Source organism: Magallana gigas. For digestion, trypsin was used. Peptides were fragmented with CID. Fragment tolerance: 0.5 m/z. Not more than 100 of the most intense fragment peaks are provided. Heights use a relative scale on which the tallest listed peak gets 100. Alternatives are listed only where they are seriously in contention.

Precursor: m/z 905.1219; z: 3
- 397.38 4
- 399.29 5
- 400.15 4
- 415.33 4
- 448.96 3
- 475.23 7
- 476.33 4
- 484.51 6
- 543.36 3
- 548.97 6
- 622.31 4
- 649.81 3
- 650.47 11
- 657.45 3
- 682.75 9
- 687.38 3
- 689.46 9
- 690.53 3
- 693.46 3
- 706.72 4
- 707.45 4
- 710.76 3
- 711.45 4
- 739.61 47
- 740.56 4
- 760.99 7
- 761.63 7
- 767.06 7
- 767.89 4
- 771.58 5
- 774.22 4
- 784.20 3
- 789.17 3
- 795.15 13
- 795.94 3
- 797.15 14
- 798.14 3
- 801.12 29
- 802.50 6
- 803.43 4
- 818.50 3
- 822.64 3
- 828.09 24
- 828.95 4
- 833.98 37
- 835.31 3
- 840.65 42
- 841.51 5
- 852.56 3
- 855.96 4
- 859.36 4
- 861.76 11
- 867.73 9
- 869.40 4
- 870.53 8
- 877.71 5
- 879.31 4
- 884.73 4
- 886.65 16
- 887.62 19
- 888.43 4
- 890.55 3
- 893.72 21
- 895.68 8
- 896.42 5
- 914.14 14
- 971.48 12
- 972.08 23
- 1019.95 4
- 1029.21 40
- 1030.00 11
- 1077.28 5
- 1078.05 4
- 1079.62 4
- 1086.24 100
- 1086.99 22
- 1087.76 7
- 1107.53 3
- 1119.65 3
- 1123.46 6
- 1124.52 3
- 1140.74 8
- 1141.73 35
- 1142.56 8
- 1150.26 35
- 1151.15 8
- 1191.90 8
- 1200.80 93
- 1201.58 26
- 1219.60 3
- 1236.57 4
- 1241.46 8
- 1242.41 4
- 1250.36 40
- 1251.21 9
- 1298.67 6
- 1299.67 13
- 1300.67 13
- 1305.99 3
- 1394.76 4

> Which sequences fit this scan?
ITVTQNDDFSDGGPGLEAVQIRPQR - confident

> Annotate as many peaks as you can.
896.42 -> y7, 682.75 -> y12^2+, 739.61 -> y14^2+ +GG, 797.15 -> y15^2+ +D, 840.65 -> y16^2+ +S, 914.14 -> y17^2+ +F, 971.48 -> y18^2+ +D, 1029.21 -> y19^2+ +D, 1086.24 -> y20^2+ +N, 1150.26 -> y21^2+ +Q, 1200.80 -> y22^2+ +T, 1250.36 -> y23^2+ +V, 833.98 -> y23^3+, 867.73 -> y24^3+ +T, 415.33 -> b4, 543.36 -> b5 +Q, 657.45 -> b6 +N, 887.62 -> b8 +DD, 1236.57 -> b11 +FSD, 869.40 -> b8-H2O, 888.43 -> b8 isotope

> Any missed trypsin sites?
None were missed.

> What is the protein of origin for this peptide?
Integrin beta (A0A8W8K5D0), residues 77 to 101.

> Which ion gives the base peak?
Assignment for m/z 1086.24: y20^2+, i.e. the last 20 residues (NDDFSDGGPGLEAVQIRPQR), charge 2+.